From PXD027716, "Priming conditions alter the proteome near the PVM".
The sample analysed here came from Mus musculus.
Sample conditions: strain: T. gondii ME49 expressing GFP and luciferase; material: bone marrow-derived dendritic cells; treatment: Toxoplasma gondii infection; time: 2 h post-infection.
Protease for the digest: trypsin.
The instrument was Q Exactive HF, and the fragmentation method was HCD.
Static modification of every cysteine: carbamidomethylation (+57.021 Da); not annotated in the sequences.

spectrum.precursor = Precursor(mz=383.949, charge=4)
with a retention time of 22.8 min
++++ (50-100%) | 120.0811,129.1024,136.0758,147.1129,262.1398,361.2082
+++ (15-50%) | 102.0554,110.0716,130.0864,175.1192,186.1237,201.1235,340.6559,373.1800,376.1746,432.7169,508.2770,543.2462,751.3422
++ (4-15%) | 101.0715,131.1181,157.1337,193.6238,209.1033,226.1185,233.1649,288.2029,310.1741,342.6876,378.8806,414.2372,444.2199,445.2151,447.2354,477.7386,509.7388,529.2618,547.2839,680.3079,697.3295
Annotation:
y1 +R 175.12
b11-NH3 2+ 547.28
imm. H 110.07
Proposed peptide: SHIM(ox)AAKAVANTM(ox)R
Chance of being right: 60%
Close rivals: none in contention
Observed mass: 1531.767 Da